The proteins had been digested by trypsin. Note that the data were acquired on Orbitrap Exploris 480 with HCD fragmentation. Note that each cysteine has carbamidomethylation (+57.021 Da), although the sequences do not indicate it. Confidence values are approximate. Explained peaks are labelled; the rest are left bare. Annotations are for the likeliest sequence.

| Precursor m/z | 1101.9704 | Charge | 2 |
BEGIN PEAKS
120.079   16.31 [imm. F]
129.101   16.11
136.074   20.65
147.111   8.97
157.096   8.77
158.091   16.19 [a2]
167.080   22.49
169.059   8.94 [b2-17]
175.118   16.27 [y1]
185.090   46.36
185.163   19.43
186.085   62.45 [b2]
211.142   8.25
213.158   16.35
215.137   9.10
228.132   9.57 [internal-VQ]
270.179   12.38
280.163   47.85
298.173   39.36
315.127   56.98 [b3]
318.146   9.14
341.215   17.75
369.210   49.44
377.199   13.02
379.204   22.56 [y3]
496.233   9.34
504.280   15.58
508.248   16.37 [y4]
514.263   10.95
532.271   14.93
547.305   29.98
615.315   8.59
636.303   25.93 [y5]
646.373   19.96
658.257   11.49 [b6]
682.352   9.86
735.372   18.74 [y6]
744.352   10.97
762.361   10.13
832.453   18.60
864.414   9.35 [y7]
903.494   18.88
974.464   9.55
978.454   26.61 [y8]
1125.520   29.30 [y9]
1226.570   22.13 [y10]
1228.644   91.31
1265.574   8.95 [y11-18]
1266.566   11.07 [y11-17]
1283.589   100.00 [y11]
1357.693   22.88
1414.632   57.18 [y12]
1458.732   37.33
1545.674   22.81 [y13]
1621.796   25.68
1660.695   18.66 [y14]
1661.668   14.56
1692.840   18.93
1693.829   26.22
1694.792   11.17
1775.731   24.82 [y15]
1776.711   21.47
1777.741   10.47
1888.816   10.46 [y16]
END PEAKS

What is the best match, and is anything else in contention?
NAELDDMMGTFNEVQEGFR
Estimated confidence: very strong
Other contenders: none
Likely co-fragmented peptide: VIPSIAYTEPEVAWVGLTEK [z=2] - 147.111 [y1], 213.158 [b2], 377.199 [y3], 547.305 [y5], 646.373 [y6], 832.453 [y7], 1228.644 [y11], 1357.693 [y12], 1458.732 [y13], 1621.796 [y14], 1692.840 [y15]